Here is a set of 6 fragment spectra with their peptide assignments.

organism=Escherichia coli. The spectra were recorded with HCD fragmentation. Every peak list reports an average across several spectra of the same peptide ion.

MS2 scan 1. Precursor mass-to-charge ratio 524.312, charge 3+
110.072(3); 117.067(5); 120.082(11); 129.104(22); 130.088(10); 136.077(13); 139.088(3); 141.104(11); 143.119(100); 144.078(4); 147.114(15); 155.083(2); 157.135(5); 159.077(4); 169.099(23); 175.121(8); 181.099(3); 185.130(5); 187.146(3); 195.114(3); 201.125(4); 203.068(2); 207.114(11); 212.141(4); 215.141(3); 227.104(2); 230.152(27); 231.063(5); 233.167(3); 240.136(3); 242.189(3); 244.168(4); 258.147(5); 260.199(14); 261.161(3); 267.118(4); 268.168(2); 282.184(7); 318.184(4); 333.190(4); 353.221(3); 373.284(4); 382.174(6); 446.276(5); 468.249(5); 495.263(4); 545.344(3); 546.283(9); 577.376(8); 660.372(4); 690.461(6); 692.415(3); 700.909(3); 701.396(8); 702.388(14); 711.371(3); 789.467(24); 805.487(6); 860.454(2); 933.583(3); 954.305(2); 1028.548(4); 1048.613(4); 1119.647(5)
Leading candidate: [Carbamidomethyl]-LPAIADKDIGFILK (0.99)
Modified residues: carbamidomethylation on the N-terminus
Peaks accounted for: imm F 120.08, y1-18 129.10, y1-17 130.09, a1 143.12, y1 147.11, y3^2+ 187.15, y2-18 242.19, y2 260.20, b2 268.17, internal PAI 282.18, internal IGF 318.18, internal PAIA 353.22, y3 373.28, internal PAIAD 468.25, y5 577.38, y6 690.46, y7 805.49, y8 933.58, y9 1048.61, y10 1119.65

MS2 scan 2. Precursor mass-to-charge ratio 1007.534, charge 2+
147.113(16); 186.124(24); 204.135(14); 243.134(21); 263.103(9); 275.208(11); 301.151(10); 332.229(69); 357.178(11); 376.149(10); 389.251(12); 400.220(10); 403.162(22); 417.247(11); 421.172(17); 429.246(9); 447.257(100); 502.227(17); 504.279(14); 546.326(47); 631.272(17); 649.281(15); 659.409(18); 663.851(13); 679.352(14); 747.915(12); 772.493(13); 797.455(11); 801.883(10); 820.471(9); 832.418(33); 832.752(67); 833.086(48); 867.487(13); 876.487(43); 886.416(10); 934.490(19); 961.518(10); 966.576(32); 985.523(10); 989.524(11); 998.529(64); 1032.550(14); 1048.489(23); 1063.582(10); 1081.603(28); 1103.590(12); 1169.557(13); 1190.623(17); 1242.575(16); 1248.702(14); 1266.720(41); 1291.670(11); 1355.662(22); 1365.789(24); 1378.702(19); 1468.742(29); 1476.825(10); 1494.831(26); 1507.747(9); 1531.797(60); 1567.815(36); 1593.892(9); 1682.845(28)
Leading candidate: FDGTVEVK[Carboxymethyl]DGHLIVNGKK (0.90)
Modified residues: carboxymethylation on K8
Peaks accounted for: y1 147.11, b2 263.10, y2 275.21, y3 332.23, b4-18 403.16, b4 421.17, y4-17 429.25, b5-18 502.23, b6-18 631.27, b6 649.28, y13^2+ 747.92, y14^2+ 797.46, y16-18^2+ 867.49, y16^2+ 876.49, b17^2+ 934.49, precursor-18^2+ 998.53, y10-17 1063.58, y11-18 1248.70, y11 1266.72, y12 1365.79, y13-18 1476.83, y13 1494.83, y14 1593.89, b15 1682.85

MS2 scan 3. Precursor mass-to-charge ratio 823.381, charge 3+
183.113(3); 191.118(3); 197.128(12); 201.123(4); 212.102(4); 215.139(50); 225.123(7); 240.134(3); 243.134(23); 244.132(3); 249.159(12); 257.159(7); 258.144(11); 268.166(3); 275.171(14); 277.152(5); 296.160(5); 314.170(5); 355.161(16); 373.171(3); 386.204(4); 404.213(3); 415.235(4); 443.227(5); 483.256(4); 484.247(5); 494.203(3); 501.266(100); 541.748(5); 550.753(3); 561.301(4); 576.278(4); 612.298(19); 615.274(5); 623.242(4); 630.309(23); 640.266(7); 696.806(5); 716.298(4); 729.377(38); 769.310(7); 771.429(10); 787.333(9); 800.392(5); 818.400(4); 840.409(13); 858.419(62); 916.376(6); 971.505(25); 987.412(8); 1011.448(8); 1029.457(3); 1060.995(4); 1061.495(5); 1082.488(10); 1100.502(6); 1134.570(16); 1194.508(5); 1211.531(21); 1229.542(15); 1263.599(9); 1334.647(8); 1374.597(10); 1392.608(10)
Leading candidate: ELAFEQM[Carbamidomethyl]NNAEYIEVEPEQK (0.90) or ELAFE[Carbamidomethyl]QMNNAEYIEVEPEQK (0.10)
Modified residues: carbamidomethylation on M7
Peaks accounted for for the leading candidate: a2 215.14, b2-18 225.12, b2 243.13, b2 isotope 244.13, internal YI-28 249.16, y2-18 257.16, y2-17 258.14, y2 275.17, internal YI 277.15, b3-18 296.16, b3 314.17, internal PEQ 355.16, y3-18 386.20, y3 404.21, b4-18 443.23, y4-18 483.26, y4 501.27, y5-18 612.30, y5 630.31, y6 729.38, y7-18 840.41, y7 858.42, y8 971.51, y9 1134.57, y10 1263.60, y11 1334.65

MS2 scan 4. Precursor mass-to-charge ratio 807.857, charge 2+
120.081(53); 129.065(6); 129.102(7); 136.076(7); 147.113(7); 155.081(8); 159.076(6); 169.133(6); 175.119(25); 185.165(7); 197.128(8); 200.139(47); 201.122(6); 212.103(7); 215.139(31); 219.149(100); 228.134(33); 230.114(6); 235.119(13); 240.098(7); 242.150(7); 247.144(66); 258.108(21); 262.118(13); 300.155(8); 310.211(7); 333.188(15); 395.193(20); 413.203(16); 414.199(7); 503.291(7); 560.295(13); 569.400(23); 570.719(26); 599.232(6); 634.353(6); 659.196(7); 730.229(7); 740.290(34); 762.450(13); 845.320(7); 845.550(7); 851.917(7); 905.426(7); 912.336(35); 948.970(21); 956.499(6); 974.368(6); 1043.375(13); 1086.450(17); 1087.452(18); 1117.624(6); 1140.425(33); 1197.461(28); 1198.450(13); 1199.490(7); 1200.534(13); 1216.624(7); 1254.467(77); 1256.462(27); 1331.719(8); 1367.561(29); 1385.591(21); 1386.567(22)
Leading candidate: FVIGGPM[Oxidation]GDC[Cysteinyl]GLTGR (0.90)
Modified residues: oxidation on M7 and cysteinylation on C10
Peaks accounted for: imm F 120.08, y1 175.12, internal GGP 212.10, a2 219.15, internal IGG 228.13, b2 247.14, y3 333.19, y5 503.29, y11 1198.45

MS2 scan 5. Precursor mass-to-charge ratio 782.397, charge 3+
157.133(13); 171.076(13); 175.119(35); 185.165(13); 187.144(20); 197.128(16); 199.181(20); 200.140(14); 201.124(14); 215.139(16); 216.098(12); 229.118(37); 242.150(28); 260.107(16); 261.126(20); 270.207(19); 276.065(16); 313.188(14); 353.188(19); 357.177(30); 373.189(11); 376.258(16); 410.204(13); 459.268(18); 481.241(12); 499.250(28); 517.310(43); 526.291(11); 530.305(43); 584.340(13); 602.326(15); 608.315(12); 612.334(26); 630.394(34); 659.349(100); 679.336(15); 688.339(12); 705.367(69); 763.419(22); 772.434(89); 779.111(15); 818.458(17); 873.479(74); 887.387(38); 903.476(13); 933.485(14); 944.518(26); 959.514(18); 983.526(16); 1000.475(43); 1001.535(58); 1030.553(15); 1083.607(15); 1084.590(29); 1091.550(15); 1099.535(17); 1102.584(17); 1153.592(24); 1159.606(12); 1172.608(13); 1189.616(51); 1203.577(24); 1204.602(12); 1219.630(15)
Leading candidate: AGLADAIC[Carbamidomethyl]DLVS[Carbamidomethyl]TGATLEANGLR (0.99)
Modified residues: carbamidomethylation on C8 and carbamidomethylation on S12
Peaks accounted for: y1 175.12, internal TL-28 187.14, internal TL-18 197.13, internal DL-28 201.12, internal TL 215.14, internal DL 229.12, b3 242.15, internal C[Carbamidomethyl]D 276.07, b4 313.19, internal GLAD 357.18, b5-18 410.20, y4 459.27, b6-18 481.24, b6 499.25, y5 530.31, a7 584.34, b7 612.33, y6 659.35, y7 772.43, y8 873.48, b9 887.39, y9 944.52, y10-18 983.53, b10 1000.48, y10 1001.54, b11 1099.54, y11 1102.58

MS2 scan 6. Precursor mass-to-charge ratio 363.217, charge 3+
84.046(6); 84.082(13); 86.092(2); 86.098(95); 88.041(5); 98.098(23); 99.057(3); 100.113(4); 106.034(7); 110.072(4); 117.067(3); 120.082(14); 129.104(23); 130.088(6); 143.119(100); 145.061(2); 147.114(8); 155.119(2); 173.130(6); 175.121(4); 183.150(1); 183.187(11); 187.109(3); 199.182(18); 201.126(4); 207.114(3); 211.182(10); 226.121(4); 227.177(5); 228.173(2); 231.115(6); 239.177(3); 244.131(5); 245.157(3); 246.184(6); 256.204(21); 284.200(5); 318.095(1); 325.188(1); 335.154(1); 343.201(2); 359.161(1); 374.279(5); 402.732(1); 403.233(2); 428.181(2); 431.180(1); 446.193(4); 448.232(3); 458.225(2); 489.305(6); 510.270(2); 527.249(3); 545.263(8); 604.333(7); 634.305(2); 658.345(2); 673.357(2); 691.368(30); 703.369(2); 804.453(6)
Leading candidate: [Carbamidomethyl]-IILSDDKVK (0.99)
Modified residues: carbamidomethylation on the N-terminus
Peaks accounted for: imm K-17 84.08, imm L/I 86.10, imm D 88.04, y1-18 129.10, y1-17 130.09, a1 143.12, y1 147.11, internal LS-28 173.13, internal IL-28 199.18, internal LS 201.13, internal IL 227.18, y2-18 228.17, internal DK 244.13, y4^2+ 245.16, y2 246.18, a2 256.20, b2 284.20, internal SDD 318.10, internal DKV 343.20, internal DDK 359.16, y3 374.28, y7^2+ 402.73, internal LSDD 431.18, internal SDDK 446.19, internal DDKV 458.23, y4 489.31, y5 604.33, y6-18 673.36, y6 691.37, y7 804.45